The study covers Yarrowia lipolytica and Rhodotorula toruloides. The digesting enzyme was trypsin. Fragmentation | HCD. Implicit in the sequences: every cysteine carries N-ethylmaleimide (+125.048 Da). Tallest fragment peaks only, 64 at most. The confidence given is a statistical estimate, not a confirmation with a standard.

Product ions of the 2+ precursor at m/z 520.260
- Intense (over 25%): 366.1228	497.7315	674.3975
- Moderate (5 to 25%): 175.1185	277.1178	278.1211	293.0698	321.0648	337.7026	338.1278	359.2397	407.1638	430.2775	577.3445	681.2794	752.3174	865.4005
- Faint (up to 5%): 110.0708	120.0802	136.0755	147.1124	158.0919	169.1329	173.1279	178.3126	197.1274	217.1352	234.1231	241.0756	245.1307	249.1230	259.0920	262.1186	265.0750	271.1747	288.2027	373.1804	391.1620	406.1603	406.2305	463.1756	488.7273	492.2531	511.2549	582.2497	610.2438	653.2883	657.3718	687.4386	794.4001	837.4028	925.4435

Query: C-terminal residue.
Arginine, written R.

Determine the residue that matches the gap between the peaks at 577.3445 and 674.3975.
Gap 97.0530: proline (P), residue mass 97.0528.

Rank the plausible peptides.
* CHPFAALR (99%)

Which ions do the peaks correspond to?
- immonium H, 110.0708
- immonium F, 120.0802
- y1-NH3, 158.0919
- y1, 175.1185
- y2-NH3, 271.1747
- y2, 288.2027
- y6 2+, 337.7026
- a2, 338.1278
- y3, 359.2397
- b2, 366.1228
- y7 2+, 406.2305
- y4, 430.2775
- b3, 463.1756
- precursor-H2O 2+, 511.2549
- y5, 577.3445
- a4, 582.2497
- b4, 610.2438
- a5, 653.2883
- y6-NH3, 657.3718
- y6, 674.3975
- b5, 681.2794
- b6, 752.3174
- a7, 837.4028
- b7, 865.4005

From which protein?
Pyruvate dehydrogenase E1 component subunit alpha (Rt10032_c17g5882, A0A511KPJ6, Rhodotorula toruloides), residues 130 to 137 (shared; other genes: 3).

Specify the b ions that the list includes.
b2, b3, b4, b5, b6 and b7.

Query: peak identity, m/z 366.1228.
What appears at m/z 366.1228 is b2, namely the first 2 residues (CH), charge 1+.

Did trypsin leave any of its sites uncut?
Count: 0.